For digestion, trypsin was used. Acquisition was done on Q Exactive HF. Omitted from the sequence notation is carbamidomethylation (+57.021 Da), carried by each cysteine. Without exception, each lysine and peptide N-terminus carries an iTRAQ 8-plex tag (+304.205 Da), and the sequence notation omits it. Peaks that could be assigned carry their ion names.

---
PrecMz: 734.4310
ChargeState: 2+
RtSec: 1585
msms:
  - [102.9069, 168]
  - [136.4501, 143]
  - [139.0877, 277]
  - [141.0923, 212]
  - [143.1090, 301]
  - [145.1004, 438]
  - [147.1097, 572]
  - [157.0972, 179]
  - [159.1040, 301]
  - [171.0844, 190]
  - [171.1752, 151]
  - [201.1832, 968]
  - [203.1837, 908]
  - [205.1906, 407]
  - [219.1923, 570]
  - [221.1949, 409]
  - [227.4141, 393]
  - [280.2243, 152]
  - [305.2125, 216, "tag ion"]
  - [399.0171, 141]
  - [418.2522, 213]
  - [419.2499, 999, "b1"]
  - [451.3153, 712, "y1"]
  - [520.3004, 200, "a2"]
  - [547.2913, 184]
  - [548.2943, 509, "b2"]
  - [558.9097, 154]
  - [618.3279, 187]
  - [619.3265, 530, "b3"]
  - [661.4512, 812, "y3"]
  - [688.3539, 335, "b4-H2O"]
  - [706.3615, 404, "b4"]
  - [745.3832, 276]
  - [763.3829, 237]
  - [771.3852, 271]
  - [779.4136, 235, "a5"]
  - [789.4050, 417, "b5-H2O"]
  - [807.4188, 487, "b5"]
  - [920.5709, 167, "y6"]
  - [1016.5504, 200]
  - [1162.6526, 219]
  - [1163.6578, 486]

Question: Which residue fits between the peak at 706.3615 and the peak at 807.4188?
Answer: Peak-to-peak difference 101.0573; matches threonine (T), residue mass 101.0477.

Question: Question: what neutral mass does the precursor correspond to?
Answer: Evaluating 2 × (m/z − 1.00728) gives 1466.847 Da.

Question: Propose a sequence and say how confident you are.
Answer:
  NEASTPLK | 98%

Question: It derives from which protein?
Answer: Bifunctional glutamate/proline--tRNA ligase (EPRS1, A0A452FIH7), residues 733 to 740.

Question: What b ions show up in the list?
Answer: b1, b2, b3, b4 and b5.

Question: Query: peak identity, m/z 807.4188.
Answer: The peak at m/z 807.4188 comes from b5, that is, the first 5 residues (NEAST), charge 1+.

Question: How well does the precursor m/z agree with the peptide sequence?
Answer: Calculated m/z: 734.4350; error: -5.4 ppm.